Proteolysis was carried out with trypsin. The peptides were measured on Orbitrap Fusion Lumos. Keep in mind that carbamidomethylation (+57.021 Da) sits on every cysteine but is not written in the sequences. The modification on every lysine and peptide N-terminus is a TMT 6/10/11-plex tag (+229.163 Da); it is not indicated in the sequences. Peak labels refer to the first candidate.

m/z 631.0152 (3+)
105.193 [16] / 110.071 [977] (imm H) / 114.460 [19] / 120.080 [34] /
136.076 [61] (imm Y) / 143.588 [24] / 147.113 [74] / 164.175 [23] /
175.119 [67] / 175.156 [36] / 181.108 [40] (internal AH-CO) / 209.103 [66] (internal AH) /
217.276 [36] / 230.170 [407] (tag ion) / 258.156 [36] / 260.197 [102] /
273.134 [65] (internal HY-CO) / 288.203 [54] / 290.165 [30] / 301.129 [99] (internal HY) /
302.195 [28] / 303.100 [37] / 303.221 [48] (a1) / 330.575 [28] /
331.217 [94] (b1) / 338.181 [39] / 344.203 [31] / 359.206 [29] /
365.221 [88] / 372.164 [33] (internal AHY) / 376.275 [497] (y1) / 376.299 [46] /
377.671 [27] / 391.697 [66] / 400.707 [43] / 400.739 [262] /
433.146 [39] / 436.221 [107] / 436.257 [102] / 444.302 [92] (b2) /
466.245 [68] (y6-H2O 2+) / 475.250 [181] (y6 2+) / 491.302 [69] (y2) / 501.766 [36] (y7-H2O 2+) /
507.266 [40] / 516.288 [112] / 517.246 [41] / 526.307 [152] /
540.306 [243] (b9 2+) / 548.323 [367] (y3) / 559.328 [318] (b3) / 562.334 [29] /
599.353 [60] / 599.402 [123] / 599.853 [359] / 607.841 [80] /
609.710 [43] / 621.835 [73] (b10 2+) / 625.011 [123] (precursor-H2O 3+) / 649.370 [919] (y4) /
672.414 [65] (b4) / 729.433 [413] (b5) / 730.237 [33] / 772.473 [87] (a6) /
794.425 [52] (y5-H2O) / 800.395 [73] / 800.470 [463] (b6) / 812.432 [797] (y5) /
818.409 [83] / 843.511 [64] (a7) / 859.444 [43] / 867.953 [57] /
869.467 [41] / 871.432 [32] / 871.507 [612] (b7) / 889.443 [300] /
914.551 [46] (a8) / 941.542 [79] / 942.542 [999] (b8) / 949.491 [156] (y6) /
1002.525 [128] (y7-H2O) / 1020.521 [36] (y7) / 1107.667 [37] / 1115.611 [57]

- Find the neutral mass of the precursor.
  Neutral mass: 1890.024 Da; formula: (m/z − 1.00728) × 3.

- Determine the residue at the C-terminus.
  Lysine (K)

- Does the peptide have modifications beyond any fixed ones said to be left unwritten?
  No modifications to list.

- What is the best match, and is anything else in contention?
    TIDLGAAAHYTGDK, 99%

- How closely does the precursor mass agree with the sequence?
  By calculation the m/z is 631.0157, which means an error of -0.8 ppm.

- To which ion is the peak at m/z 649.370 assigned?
  The ion at m/z 649.370 is y4, corresponding to the last 4 residues (TGDK), charge 1+.